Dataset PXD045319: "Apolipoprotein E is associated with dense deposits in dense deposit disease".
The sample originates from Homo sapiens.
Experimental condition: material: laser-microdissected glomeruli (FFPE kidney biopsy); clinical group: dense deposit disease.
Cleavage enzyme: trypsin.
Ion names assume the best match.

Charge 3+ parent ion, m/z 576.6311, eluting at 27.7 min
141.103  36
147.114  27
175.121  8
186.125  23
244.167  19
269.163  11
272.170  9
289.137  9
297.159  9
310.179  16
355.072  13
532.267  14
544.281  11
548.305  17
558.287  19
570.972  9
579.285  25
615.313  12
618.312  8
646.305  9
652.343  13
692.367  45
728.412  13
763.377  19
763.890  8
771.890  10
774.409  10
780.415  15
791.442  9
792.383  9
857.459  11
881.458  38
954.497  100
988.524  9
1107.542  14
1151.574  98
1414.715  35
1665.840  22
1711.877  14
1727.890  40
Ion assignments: y1 = 147.114, y2 = 310.179, y4 = 544.281, y5 = 615.313, y6 = 728.412, y8 = 954.497, y12 = 1414.715, y13²⁺ = 771.890, b1 = 186.125, b5 = 646.305, b6 = 774.409, y13-NH3²⁺ = 763.377, b2-NH3 = 297.159, a5 = 618.312, precursor = 1727.890
Best candidate: (+57.02)-KQTAC(+57.02)KPEIAYAYK [more likely than not]; or K(+57.02)QTAC(+57.02)KPEIAYAYK [less likely]
Protein match: Complement C5 (C5, P01031)
Species: Homo sapiens